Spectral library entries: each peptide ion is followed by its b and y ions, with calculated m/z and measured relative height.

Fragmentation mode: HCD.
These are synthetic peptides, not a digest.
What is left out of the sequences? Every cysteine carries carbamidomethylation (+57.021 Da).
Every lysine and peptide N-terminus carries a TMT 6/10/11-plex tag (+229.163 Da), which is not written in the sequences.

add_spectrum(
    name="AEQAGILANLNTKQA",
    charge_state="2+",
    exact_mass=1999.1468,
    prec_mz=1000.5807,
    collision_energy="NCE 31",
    peakList={
    912.54: (100, "b7"),
    799.45: (88, "b6"),
    430.25: (64, "b2"),
    892.03: (62, "b13^2"),
    558.31: (54, "b3"),
    686.37: (54, "b5"),
    1201.71: (54, "y9"),
    1088.63: (52, "y8"),
    956.06: (50, "b14^2"),
    983.57: (50, "b8"),
    629.35: (46, "b4"),
    301.21: (44, "b1"),
    575.37: (38, "y3"),
    1017.59: (38, "y7"),
    1371.82: (34, "y11"),
    676.42: (30, "y4"),
    790.46: (30, "y5"),
    1097.62: (20, "b9"),
    1442.85: (20, "y12"),
    903.55: (18, "y6"),
    601.36: (14, "y9^2"),
    1324.74: (10, "b11"),
    1210.70: (8, "b10")
}
)

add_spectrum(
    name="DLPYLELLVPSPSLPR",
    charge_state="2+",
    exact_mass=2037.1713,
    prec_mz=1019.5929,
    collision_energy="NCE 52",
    peakList={
    345.20: (100, "b1"),
    458.28: (15, "b2"),
    175.12: (10, "y1"),
    272.17: (10, "y2"),
    718.40: (7, "b4"),
    555.33: (5, "b3"),
    831.48: (3, "b5"),
    960.52: (3, "b6"),
    569.34: (2, "y5"),
    753.43: (2, "y7"),
    385.26: (1, "y3")
}
)

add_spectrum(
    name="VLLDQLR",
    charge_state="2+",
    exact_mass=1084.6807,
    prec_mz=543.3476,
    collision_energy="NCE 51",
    peakList={
    175.12: (100, "y1"),
    329.24: (87, "b1"),
    442.32: (77, "b2"),
    416.26: (44, "y3"),
    670.43: (42, "b4"),
    555.41: (23, "b3"),
    288.20: (14, "y2"),
    531.29: (4, "y4"),
    757.46: (4, "y6"),
    644.37: (3, "y5"),
    798.49: (2, "b5")
}
)

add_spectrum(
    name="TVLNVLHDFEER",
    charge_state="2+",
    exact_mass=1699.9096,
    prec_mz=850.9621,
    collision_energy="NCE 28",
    peakList={
    580.27: (100, "y4"),
    1121.65: (58, "b8"),
    304.16: (52, "y2"),
    869.57: (36, "b6"),
    175.12: (35, "y1"),
    430.29: (33, "b2"),
    543.37: (32, "b3"),
    756.48: (32, "b5"),
    832.36: (26, "y6"),
    945.44: (26, "y7"),
    331.22: (25, "b1"),
    657.41: (22, "b4"),
    1271.64: (22, "y10"),
    1370.71: (18, "y11"),
    1397.76: (18, "b10"),
    1158.55: (16, "y9"),
    763.91: (13, "b11^2"),
    1526.81: (12, "b11"),
    695.30: (11, "y5"),
    1044.51: (11, "y8"),
    1006.62: (10, "b7"),
    561.33: (9, "b8^2"),
    699.38: (9, "b10^2"),
    433.20: (5, "y3"),
    685.86: (5, "y11^2"),
    634.86: (3, "b9^2")
}
)

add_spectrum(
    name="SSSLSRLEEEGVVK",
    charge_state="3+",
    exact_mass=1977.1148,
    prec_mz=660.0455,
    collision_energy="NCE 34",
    peakList={
    376.28: (100, "y1"),
    631.43: (98, "y4"),
    475.34: (86, "y2"),
    674.35: (74, "b10^2"),
    609.83: (65, "b9^2"),
    545.31: (60, "b8^2"),
    424.25: (51, "b6^2"),
    752.40: (44, "b12^2"),
    760.48: (42, "y5"),
    604.35: (37, "b4"),
    801.93: (35, "b13^2"),
    831.47: (33, "y13^2"),
    889.52: (30, "y6"),
    702.86: (26, "b11^2"),
    317.20: (19, "b1"),
    491.27: (16, "b3"),
    574.41: (16, "y3"),
    787.95: (16, "y12^2"),
    691.38: (12, "b5"),
    404.23: (9, "b2"),
    480.79: (9, "b7^2"),
    644.38: (9, "y9^2"),
    744.44: (9, "y11^2"),
    1018.56: (9, "y7"),
    687.89: (7, "y10^2"),
    1131.65: (7, "y8")
}
)

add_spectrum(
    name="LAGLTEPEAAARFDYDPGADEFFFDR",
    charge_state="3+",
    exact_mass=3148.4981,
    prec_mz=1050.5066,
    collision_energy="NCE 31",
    peakList={
    975.49: (100, "b16^2"),
    1200.53: (65, "y10"),
    836.45: (23, "b14^2"),
    175.12: (20, "y1"),
    814.49: (15, "b6"),
    860.39: (13, "y6"),
    343.25: (12, "b1"),
    414.29: (8, "b2"),
    1145.56: (7, "b20^2"),
    1168.52: (7, "y20^2"),
    584.40: (5, "b4"),
    731.35: (5, "y5"),
    1040.58: (5, "b8"),
    1478.62: (5, "y12"),
    471.31: (3, "b3"),
    685.44: (3, "b5"),
    705.40: (3, "b12^2"),
    1055.47: (3, "y18^2"),
    1210.08: (3, "b21^2"),
    1404.13: (3, "y25^2"),
    1488.20: (3, "b25^2"),
    917.98: (2, "b15^2"),
    1283.56: (2, "y22^2"),
    1368.61: (2, "y24^2")
}
)

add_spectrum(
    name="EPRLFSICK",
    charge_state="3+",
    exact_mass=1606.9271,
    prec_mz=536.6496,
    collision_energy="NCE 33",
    peakList={
    625.37: (100, "y8^2"),
    359.21: (78, "b1"),
    306.69: (25, "b3^2"),
    376.28: (17, "y1"),
    736.42: (12, "y4"),
    649.39: (10, "y3"),
    268.66: (9, "y2^2"),
    480.28: (9, "b6^2"),
    325.20: (5, "y3^2"),
    436.76: (5, "b5^2"),
    363.23: (4, "b4^2"),
    883.49: (4, "y5"),
    996.57: (3, "y6"),
    368.71: (2, "y4^2"),
    442.25: (1, "y5^2")
}
)

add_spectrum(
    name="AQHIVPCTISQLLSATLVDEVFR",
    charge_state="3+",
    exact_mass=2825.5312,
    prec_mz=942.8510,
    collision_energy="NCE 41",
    peakList={
    778.48: (100, "b5"),
    566.32: (84, "b3"),
    679.41: (76, "b4"),
    550.30: (37, "y4"),
    429.27: (29, "b2"),
    1136.61: (26, "b8"),
    283.67: (21, "b3^2"),
    1249.69: (19, "b9"),
    175.12: (18, "y1"),
    340.21: (16, "b4^2"),
    389.74: (16, "b5^2"),
    978.53: (11, "y8"),
    1049.56: (10, "y9"),
    421.26: (9, "y3"),
    301.21: (8, "b1"),
    764.39: (8, "y6"),
    1362.76: (8, "y12"),
    665.33: (7, "y5"),
    877.48: (6, "y7"),
    518.28: (5, "b7^2"),
    1577.87: (5, "b12"),
    322.19: (4, "y2"),
    568.81: (4, "b8^2"),
    625.34: (2, "y11^2"),
    668.87: (2, "b10^2"),
    789.43: (2, "y14^2"),
    1490.82: (2, "y13"),
    438.27: (1, "b6^2"),
    732.90: (1, "b11^2")
}
)

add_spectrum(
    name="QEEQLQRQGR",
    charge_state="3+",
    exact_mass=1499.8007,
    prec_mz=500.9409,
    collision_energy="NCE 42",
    peakList={
    616.31: (100, "b3"),
    487.27: (88, "b2"),
    175.12: (73, "y1"),
    744.37: (52, "b4"),
    358.23: (48, "b1"),
    232.14: (31, "y2"),
    360.20: (31, "y3"),
    663.85: (30, "b9^2"),
    443.25: (25, "y7^2"),
    507.78: (25, "y8^2"),
    572.30: (21, "y9^2"),
    379.23: (18, "y6^2"),
    857.46: (15, "b5")
}
)